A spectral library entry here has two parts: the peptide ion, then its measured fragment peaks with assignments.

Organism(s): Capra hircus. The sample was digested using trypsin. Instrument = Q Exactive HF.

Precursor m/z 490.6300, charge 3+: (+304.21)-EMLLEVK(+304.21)
101.071 5
102.055 26 imm(E)
104.053 16 imm(M)
110.071 7
123.278 4
129.103 11
136.076 9
141.093 12
143.103 4
145.101 13
147.109 19
149.116 4
153.108 8
159.104 5
163.111 6
171.226 4
171.332 4
181.620 4
183.113 8
183.150 12
187.125 6
199.182 6
201.182 32
203.184 19
205.191 11
211.145 6
215.118 5
215.141 8
219.192 28
219.216 4
221.195 15
223.202 5
227.410 7
227.435 6
243.135 8 internal LE
275.695 5 y2++
305.210 13 whole tag
323.220 3
423.156 4
433.256 5
434.252 94 b1
451.314 74 y1
495.196 4
508.333 6
537.297 22 a2
550.386 21 y2
564.296 4
564.396 6
565.292 100 b2
565.403 6
568.827 4
579.365 4
650.377 17 a3
661.419 4 y3-H2O
678.375 56 b3
679.413 18
690.240 4
713.108 4
773.553 4
791.465 13 b4
800.716 4
920.504 6 b5
Match probability: 0.98

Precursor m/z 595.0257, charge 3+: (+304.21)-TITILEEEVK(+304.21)
102.055 32 imm(E)
110.072 8
112.087 7
141.104 6
147.109 15
158.093 9
163.112 5
165.118 5
175.119 40
201.183 24
203.184 19
205.191 7
215.141 6
217.082 7
219.193 15
221.194 7
227.424 15
231.099 7
235.109 5
241.083 10
243.135 12
259.094 11
269.128 7
287.136 8
301.694 12
305.210 17 whole tag
330.183 9
374.167 10
388.251 8
391.196 6
406.259 16 b1
418.293 5
424.284 6
451.317 54 y1
452.279 12
519.348 15 b2
521.308 5
538.258 15
539.312 11
550.388 27 y2
576.368 6
601.375 5
602.380 47 b3-H2O
620.392 44 b3
624.395 5
651.344 9
652.392 13
679.427 9 y3
715.457 14 b4-H2O
733.475 32 b4
738.380 32
808.471 9 y4
846.562 12 b5
867.437 7
885.447 100
886.463 5
971.461 8
975.594 9 b6
1025.531 9
1029.534 6
1041.541 12
1043.543 31
1047.551 19
1049.567 8
Match probability: 0.99

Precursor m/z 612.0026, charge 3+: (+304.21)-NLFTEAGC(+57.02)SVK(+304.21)
101.071 7 internal AG-CO
102.055 33 imm(E)
110.071 21
129.066 7 internal AG
129.102 6
133.043 29 imm(C(cam))
136.075 13
139.087 9
141.091 14
141.103 8
143.108 7
145.100 15
147.109 22
149.117 7
153.108 10
157.061 8
159.113 9
163.111 7
183.077 7
201.182 35
203.103 7 internal TE-CO
203.184 29
205.191 15
213.087 9 internal TE-H2O
214.083 7
219.192 31
221.194 25
223.201 9
231.098 11 internal TE
231.118 6
233.132 8
266.672 6
305.208 17 whole tag
323.220 6
373.210 9
381.724 19
390.729 10
419.251 85 b1
432.251 6
433.266 8
446.244 16
451.314 100 y1
490.291 6
504.341 27 a2
508.332 11
532.335 86 b2
550.383 25 y2
579.373 18
637.416 27 y3
651.410 14 a3
679.405 44 b3
736.428 6
762.442 33 b4-H2O
780.451 19 b4
797.447 7 y4
839.527 6
854.462 9 y5
891.486 6 b5-H2O
896.442 11
909.494 29 b5
925.482 6
953.460 6
980.530 7 b6
1037.546 9 b7
Match probability: 0.99

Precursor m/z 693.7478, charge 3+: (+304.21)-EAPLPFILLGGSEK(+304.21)
102.055 2 imm(E)
129.102 3
139.087 3
141.093 4
143.108 2
145.101 6
147.109 8
149.117 4
163.112 3
166.667 2
170.889 2
170.905 2
170.922 2
199.070 2
199.181 5 internal IL-CO
201.183 13
203.184 11
205.191 7
211.144 2 internal PL
215.121 2
217.134 18 internal PF-CO
219.193 10
221.195 6
223.202 5
227.175 3 internal IL
227.406 5
227.438 6
245.129 19 internal PF
301.675 15
305.208 6 whole tag
313.116 3
330.219 6
358.216 16
406.743 21
434.251 16 b1
435.260 2
451.316 16 y1
480.277 4
487.279 2 b2-H2O
496.278 2
505.289 35 b2
522.354 3
543.240 2
580.357 5 y2
602.340 7 b3
602.451 2
667.391 3 y3
687.430 12 a4
697.419 3 b4-H2O
715.426 100 b4
724.412 12 y4
763.412 3 y5-H2O
781.430 32 y5
812.477 2 b5
894.514 9 y6
931.553 13 a6
958.566 2
959.547 54 b6
1007.587 2 y7
1044.646 4
1072.631 16 b7
1185.716 3 b8
1186.725 4 b8 isotope
1190.398 2
Match probability: 0.99